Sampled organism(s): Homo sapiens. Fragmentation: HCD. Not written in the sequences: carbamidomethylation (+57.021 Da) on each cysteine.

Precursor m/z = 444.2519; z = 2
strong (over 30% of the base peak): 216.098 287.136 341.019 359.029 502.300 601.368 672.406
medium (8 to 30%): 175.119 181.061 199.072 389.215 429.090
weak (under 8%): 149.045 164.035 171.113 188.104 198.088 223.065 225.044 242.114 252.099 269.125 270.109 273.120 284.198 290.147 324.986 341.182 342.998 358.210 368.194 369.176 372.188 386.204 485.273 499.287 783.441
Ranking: {"SQAVLVDR": 0.99}
Mods: none | Mass error: +2.3 ppm | Share of listed intensity explained: 70% | Bond coverage: 6 of 7 | Source protein: 2-iminobutanoate/2-iminopropanoate deaminase (RIDA, P52758) | Residues: 22-29 | Protein's organism: Homo sapiens | Neutral mass: 886.489 Da
Annotated peaks: y1 at 175.12, y2 at 290.15, y3 at 389.22, y4 at 502.30, y5 at 601.37, y6 at 672.41, b2 at 216.10, b3 at 287.14, b4 at 386.20, b5 at 499.29, y2-NH3 at 273.12, y3-NH3 at 372.19, y4-NH3 at 485.27, y7-NH3 at 783.44, b2-H2O at 198.09, b2-NH3 at 199.07, b3-H2O at 269.13, b3-NH3 at 270.11, b4-H2O at 368.19, b4-NH3 at 369.18, a2 at 188.10, a4 at 358.21, int(AV) at 171.11, int(AVL) at 284.20